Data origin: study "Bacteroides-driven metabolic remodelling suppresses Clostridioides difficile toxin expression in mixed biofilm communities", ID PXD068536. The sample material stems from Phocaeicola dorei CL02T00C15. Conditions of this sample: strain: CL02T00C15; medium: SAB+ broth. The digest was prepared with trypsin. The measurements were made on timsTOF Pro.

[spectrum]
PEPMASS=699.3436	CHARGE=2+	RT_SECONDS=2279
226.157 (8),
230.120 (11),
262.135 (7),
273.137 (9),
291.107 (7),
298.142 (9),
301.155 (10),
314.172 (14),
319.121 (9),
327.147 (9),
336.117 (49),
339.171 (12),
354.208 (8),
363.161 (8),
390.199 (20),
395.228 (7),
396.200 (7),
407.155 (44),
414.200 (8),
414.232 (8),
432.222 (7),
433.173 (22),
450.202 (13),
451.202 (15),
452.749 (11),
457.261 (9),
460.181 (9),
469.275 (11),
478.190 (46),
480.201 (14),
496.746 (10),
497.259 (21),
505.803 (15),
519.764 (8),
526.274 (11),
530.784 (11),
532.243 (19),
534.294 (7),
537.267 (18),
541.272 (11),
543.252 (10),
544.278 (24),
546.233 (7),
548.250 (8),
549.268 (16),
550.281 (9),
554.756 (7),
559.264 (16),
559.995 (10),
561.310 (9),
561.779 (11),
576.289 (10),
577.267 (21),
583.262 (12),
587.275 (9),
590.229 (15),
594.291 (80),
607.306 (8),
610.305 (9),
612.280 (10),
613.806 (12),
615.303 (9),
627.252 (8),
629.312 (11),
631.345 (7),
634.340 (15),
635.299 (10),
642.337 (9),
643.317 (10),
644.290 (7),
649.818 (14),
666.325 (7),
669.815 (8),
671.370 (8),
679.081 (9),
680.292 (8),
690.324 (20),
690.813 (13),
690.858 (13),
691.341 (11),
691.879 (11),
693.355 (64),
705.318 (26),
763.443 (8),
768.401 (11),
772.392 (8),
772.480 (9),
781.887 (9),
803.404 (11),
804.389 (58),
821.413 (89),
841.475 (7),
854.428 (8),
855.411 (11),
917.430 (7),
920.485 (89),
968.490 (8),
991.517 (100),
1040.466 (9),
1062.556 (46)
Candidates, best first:
#1 DGYAAVQVGFQDK (prob. 0.99)
PTMs: none
Elemental formula: C62H92N16O21
Monoisotopic mass: 1396.6623 Da
Error: +7.4 ppm
Matched intensity: 51%
Source protein: Large ribosomal subunit protein uL3 (rplC, A0A076J191)
Species: Phocaeicola dorei
Neutral mass: 1396.673 Da
Peak assignments: y2 262.135; b3 336.117; y3 390.199; b4 407.155; QVGF internal 432.222; b5-H2O 460.181; b5 478.190; y4 537.267; a6 549.268; b6 577.267; y5 594.291; precursor-H2O++ 690.324; precursor-NH3++ 690.813; y6 693.355; b7 705.318; y7-H2O 803.404; b8 804.389; y7 821.413; y8 920.485; y9 991.517; y10 1062.556